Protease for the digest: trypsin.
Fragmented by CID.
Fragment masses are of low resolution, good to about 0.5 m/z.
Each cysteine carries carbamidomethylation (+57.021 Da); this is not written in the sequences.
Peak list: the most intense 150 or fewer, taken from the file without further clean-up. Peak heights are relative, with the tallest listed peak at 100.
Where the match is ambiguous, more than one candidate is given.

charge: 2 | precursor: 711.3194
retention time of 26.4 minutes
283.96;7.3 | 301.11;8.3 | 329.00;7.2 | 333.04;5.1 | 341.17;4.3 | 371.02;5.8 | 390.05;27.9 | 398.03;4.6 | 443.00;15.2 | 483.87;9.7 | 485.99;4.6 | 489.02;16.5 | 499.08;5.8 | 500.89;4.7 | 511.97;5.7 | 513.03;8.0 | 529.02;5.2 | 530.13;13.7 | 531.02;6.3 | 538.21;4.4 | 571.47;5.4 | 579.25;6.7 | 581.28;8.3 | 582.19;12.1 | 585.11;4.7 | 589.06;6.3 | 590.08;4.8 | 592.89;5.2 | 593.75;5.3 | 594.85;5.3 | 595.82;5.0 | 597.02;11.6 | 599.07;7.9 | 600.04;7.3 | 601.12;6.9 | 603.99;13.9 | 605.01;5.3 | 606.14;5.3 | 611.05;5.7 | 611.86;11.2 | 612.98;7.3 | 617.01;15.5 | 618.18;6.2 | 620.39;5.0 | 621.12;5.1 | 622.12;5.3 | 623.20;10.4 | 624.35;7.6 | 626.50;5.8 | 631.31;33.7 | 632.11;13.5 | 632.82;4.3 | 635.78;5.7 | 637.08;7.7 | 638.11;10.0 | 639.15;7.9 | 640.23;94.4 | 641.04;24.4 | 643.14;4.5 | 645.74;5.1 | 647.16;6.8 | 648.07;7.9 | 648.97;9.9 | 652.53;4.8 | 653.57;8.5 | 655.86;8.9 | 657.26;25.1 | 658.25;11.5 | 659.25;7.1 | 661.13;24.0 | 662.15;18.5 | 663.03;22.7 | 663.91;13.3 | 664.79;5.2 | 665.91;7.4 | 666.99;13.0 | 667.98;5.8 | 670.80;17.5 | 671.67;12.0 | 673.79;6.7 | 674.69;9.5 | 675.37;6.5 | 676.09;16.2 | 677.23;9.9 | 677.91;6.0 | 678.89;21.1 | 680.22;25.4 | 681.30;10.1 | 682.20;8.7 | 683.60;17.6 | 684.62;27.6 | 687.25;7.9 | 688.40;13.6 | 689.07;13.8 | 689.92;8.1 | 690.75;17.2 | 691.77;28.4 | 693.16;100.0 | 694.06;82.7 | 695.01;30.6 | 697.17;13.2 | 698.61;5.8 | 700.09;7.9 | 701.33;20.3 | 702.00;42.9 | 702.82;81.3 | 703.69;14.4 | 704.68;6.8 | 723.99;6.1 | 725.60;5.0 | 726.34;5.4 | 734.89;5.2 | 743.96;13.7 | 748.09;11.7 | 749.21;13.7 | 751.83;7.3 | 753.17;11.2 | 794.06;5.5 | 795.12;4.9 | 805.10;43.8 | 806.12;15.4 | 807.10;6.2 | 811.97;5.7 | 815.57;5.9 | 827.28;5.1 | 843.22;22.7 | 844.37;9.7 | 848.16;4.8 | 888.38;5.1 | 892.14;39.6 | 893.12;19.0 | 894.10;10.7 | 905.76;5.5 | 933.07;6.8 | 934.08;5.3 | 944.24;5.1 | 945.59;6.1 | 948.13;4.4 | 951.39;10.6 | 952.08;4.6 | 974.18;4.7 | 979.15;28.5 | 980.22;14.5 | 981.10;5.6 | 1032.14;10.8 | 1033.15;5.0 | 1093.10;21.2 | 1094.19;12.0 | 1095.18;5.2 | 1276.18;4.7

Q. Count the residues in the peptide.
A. Residues: 15.

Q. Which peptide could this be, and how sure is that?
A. AAWNSSGSGDVGGEK
Estimated confidence: 0.99

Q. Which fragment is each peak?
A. 333.04 y3, 390.05 y4, 489.02 y5, 603.99 y6, 661.13 y7, 748.09 y8, 805.10 y9, 892.14 y10, 979.15 y11, 1093.10 y12, 640.23 y13²⁺, 329.00 b3, 443.00 b4, 530.13 b5, 617.01 b6, 933.07 b10, 1032.14 b11, 643.14 y7-H2O, 511.97 b5-H2O, 513.03 b5-NH3, 599.07 b6-H2O, 589.06 a6, 702.00 precursor-H2O²⁺, 531.02 b5 isotope, 605.01 y6 isotope, 618.18 b6 isotope, 806.12 y9 isotope, 893.12 y10 isotope, 980.22 y11 isotope, 1033.15 b11 isotope, 1094.19 y12 isotope

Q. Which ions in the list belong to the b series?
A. b3, b4, b5, b6, b10 and b11.

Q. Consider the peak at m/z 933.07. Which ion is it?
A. The peak at m/z 933.07 is the ion b10, which here means the first 10 residues (AAWNSSGSGD), charge 1+.